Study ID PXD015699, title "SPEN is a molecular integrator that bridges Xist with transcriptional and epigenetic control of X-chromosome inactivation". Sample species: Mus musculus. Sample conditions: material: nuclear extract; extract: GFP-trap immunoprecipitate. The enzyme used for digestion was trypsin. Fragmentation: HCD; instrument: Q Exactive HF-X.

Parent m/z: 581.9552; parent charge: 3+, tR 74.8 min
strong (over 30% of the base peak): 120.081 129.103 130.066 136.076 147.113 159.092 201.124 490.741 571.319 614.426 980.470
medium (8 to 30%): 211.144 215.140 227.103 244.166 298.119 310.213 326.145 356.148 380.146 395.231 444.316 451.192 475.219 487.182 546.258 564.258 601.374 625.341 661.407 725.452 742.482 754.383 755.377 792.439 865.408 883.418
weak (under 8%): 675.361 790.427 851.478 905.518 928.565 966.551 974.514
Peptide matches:
1. LASEYLSPEEMVTFK	very strong
Precursor error: +0.0 ppm | Intensity explained: 59% | Taxon: Mus musculus | Measured neutral mass: 1742.844 Da
Peak labels:
mz,ion
129.103,y1-H2O
120.081,immonium F
136.076,immonium Y
147.113,y1
490.741,y8²⁺
201.124,LS internal
980.470,y8
395.231,y3
754.383,y6
227.103,PE internal
244.166,a3
564.258,b5
883.418,y7
546.258,b5-H2O
380.146,SEY internal
625.341,y5
356.148,PEE internal
865.408,y7-H2O
487.182,PEEM internal